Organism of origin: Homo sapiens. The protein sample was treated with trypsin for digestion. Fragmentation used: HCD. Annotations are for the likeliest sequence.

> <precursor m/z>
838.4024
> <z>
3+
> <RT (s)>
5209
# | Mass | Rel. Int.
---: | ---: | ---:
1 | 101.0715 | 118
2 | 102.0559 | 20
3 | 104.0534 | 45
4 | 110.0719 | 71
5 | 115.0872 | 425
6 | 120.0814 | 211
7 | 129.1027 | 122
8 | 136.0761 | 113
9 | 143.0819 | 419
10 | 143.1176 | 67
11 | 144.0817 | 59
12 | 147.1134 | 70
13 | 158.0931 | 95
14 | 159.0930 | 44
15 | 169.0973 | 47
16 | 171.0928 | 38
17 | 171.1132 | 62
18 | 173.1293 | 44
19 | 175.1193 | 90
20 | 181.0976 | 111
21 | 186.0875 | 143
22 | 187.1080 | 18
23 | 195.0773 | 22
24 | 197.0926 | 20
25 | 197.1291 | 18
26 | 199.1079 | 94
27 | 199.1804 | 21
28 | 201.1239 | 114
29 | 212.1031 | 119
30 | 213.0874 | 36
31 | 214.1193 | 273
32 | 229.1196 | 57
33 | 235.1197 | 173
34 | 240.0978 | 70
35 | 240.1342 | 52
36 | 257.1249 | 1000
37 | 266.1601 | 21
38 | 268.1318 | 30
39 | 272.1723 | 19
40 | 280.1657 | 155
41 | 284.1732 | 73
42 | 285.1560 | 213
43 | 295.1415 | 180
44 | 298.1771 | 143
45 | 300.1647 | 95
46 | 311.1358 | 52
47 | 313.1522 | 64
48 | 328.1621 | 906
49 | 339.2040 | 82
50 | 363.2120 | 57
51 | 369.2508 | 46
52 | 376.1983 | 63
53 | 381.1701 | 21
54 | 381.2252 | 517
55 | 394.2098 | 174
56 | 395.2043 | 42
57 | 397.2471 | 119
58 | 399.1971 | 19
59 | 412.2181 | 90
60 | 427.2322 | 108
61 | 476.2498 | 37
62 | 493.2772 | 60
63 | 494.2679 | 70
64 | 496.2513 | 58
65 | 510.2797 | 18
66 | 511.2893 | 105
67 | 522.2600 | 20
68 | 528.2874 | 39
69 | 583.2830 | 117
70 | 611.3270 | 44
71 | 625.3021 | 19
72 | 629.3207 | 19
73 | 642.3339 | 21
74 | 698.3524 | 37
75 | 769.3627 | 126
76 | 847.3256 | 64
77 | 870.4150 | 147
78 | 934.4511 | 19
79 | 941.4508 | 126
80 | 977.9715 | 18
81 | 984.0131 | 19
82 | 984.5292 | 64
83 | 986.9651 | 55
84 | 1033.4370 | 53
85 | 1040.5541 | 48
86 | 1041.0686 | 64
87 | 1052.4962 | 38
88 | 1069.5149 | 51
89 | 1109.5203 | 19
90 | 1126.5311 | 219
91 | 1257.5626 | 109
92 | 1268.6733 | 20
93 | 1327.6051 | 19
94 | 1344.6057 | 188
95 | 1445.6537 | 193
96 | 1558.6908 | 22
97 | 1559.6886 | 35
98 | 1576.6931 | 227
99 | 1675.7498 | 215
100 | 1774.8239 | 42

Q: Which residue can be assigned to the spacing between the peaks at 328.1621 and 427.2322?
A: The gap amounts to 99.0701; the matching residue is valine (V) at residue mass 99.0684.

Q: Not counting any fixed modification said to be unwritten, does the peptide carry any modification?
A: Yes, modified as follows: carbamylation on the N-terminus.

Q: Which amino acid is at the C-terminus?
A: That is lysine (K).

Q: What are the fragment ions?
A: 147.11 y1; 284.17 y2; 381.23 y3; 496.25 y4; 583.28 y5; 769.36 y6; 870.42 y7; 941.45 y8; 1069.51 y9; 1126.53 y10; 1257.56 y11; 1344.61 y12; 1445.65 y13; 1576.69 y14; 1675.75 y15; 1774.82 y16; 986.97 y18 2+; 143.08 b1; 257.12 b2; 328.16 b3; 427.23 b4; 129.10 y1-H2O; 266.16 y2-H2O; 363.21 y3-H2O; 1052.50 y9-NH3; 1109.52 y10-NH3; 1558.69 y14-H2O; 977.97 y18-H2O 2+; 240.10 b2-NH3; 311.14 b3-NH3; 115.09 a1; 300.16 a3; 143.12 int AV-CO; 158.09 int NA-CO; 171.11 int AV; 173.13 int TV-CO; 181.10 int PT-H2O; 186.09 int NA; 199.11 int PT; 201.12 int TV; 212.10 int NP; 213.09 int DP; 214.12 int VN; 235.12 int PH; 280.17 int PTV-H2O; 285.16 int NAV; 295.14 int NPT-H2O; 298.18 int PTV; 313.15 int NPT; 397.25 int PTVV; 399.20 int NAVN; 412.22 int VNPT; 528.29 int PTVVM; 101.07 Imm-Q; 104.05 Imm-M; 110.07 Imm-H; 159.09 Imm-W; 1559.69 y14-H2O isotope

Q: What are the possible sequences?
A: [Carbamyl]-VNAVNPTVVMTSMGQATWSDPHK
Match probability: 99%

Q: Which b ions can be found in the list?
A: b1, b2, b3 and b4.

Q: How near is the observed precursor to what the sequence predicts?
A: Calc. m/z 838.4019, error +0.6 ppm.

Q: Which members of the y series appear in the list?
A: y1, y2, y3, y4, y5, y6, y7, y8, y9, y10, y11, y12, y13, y14, y15, y16 and y18.

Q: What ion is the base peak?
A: m/z 257.1249 is assigned as b2, that is, the first 2 residues (VN), charge 1+.